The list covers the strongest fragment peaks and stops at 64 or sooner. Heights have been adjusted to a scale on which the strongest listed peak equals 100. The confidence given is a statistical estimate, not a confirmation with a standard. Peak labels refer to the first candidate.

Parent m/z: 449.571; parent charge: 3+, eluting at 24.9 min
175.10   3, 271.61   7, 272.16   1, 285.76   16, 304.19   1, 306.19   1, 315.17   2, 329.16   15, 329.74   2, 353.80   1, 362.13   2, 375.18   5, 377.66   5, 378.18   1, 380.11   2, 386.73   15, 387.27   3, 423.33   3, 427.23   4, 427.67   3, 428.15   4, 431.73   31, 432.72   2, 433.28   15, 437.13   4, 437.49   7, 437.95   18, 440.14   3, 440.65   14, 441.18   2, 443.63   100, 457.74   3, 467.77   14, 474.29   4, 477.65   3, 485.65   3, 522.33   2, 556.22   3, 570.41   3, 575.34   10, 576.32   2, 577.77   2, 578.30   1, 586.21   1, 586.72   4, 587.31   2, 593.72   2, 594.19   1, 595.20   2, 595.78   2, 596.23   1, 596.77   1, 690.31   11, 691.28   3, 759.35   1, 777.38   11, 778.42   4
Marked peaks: 175.10 y1 +R, 375.18 y3 +AE, 474.29 y4 +V, 575.34 y5 +T, 690.31 y6 +D, 777.38 y7 +S, 457.74 y8^2 +H, 433.28 b1 +[TMTpro]-Q, 570.41 b2 +H, 285.76 b2^2, 329.16 b3^2 +S, 386.73 b4^2 +D, 586.72 b8^2, 443.63 prec-18^3, 576.32 y5 M+1, 691.28 y6 M+1, 778.42 y7 M+1
What it could be:
1. [TMTpro]-QHSDTVAER (99%)
Modifications: a TMTpro tag on the N-terminus | Formula: C49[13C]7H92N16[15N]2O20 | Explained intensity: 58% | Bonds covered: 7 of 8 | Precursor neutral mass: 1345.691 Da | Order not shown by the fragments: A7-E8

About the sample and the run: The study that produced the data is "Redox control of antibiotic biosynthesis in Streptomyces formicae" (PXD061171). Sample: Streptomyces formicae. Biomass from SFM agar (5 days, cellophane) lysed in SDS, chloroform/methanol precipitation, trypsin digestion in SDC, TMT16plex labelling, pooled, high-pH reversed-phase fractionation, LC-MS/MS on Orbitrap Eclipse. Conditions of this sample: material: whole-cell biomass; medium: SFM agar; time: 5 days growth. Enzyme: trypsin. Data were collected with CID fragmentation on Orbitrap Eclipse. Fragment m/z values are accurate only to about 0.5.